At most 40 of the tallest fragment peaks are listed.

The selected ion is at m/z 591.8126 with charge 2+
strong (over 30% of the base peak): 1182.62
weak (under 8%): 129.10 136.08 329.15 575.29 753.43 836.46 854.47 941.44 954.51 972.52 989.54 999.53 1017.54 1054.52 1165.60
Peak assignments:
329.15: y2
941.44: y8
1054.52: y9
753.43: b7
854.47: b8
1017.54: b9
836.46: b8-H2O
999.53: b9-H2O
989.54: a9
1182.62: prec
136.08: immonium Y
Sequences that fit:
  KLGKDPNTYF 0.90
Formula: C55H83N13O16
Precursor mass error: +2.2 ppm
Cleavages seen: 5 of 9
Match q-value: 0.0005
From protein: DNA damage-binding protein 1 (DDB1, Q16531)
Species: Homo sapiens

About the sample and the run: The biological source of the sample is Homo sapiens. The sample: run type: fraction series; strain: SK-N-MC expressing HLA-A*02:01; material: cells; health: Ewing sarcoma; treatment: untreated; extract: HLA class I peptides (bb7.2 immunoprecipitation); fraction: 8. The analysis was done without digesting the sample with a protease. Instrument of acquisition: Orbitrap Fusion.